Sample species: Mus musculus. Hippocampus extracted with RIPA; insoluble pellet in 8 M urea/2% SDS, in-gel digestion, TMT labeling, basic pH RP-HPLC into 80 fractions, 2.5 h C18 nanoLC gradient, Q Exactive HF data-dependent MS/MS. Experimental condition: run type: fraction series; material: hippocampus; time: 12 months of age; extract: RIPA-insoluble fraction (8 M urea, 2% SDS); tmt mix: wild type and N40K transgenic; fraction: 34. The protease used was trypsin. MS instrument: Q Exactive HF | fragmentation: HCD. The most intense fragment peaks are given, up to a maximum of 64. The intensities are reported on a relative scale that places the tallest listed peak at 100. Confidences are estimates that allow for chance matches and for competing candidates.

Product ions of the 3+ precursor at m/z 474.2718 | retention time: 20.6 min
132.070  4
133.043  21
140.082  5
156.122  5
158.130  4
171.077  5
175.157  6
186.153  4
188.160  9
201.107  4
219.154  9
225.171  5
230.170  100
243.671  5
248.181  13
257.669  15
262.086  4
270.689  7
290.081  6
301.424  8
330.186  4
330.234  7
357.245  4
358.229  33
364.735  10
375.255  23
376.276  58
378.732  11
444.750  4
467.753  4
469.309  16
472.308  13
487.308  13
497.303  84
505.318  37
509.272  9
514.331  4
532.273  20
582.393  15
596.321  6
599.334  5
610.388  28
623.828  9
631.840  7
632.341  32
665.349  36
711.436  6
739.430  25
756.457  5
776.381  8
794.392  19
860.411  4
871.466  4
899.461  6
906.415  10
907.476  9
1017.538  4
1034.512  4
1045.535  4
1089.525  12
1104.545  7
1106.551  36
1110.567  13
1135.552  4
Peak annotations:
y1 +K(+229.16) 376.276
y2 +E 505.318
y3 +C(+57.02) 665.349
y4 +E 794.392
y5 +L 907.476
b1 +(+229.16)-Q 358.229
b2 +R 514.331
b2^2 257.669
b4 +LE 756.457
b4^2 378.732
b6 +C(+57.02)E 1045.535
y2-H2O 487.308
y4-H2O 776.381
b2-NH3 497.303
b3-NH3 610.388
b4-NH3 739.430
b5-NH3 899.461
a1 330.234
a6 1017.538
internal-EC(+57.02)-CO 262.086
internal-EC(+57.02) 290.081
imm. C(cam) 133.043
tag ion 230.170
Suggested sequence: (+229.16)-QRLEC(+57.02)EK(+229.16), almost certain
Modifications: a TMT 6/10/11-plex tag on the N-terminus, carbamidomethylation on C5 and a TMT 6/10/11-plex tag on K7 | Elemental formula: C54[13C]8H107N15[15N]2O18S | Theoretical neutral mass: 1419.7910 Da | Precursor mass error: +1.8 ppm | Explained intensity: 59% | Bonds covered: 6 of 6 | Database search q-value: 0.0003 | Protein match: Desmoplakin (Dsp, E9Q557) | Location: 1863-1869 | Protein's organism: Mus musculus | Precursor neutral mass: 1419.794 Da